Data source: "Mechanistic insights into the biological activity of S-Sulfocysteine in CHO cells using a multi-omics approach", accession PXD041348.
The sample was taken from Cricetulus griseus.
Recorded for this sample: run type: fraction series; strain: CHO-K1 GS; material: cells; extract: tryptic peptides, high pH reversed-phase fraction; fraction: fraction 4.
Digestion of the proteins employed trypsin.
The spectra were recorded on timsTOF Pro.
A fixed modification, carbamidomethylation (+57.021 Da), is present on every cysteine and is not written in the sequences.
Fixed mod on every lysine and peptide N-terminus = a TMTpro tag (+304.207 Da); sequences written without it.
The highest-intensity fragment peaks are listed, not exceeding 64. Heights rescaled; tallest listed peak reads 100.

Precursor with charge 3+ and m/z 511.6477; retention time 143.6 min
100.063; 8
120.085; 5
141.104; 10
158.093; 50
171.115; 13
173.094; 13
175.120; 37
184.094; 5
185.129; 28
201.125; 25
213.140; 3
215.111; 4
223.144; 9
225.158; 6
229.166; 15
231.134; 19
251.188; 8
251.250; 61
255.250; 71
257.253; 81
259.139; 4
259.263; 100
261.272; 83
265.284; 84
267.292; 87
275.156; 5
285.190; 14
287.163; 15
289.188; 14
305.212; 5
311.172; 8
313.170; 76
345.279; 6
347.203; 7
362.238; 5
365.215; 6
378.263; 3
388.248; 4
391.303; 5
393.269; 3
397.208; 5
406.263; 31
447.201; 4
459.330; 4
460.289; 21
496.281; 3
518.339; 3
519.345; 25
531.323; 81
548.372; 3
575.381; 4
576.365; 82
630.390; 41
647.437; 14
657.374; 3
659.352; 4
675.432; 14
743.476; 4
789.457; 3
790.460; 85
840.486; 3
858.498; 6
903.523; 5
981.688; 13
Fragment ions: {"175.120": "y1 +R", "347.203": "y3 +AT", "460.289": "y4 +L", "531.323": "y5 +A", "630.390": "y6 +V", "743.476": "y7 +L", "858.498": "y8 +D", "406.263": "b1 +T", "519.345": "b2 +L", "576.365": "b3 +G", "675.432": "b4 +V", "790.460": "b5 +D", "158.093": "y1-NH3", "259.139": "y2-NH3", "840.486": "y8-H2O", "378.263": "a1", "548.372": "a3", "647.437": "a4", "305.212": "intact tag"}
Rank 1: TLGVDLVALATR (very strong)
PTMs: only the fixed ones
Chemical formula: C62[13C]7H122N16[15N]2O20
Mass error: -3.0 ppm
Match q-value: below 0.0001
Measured neutral mass: 1531.921 Da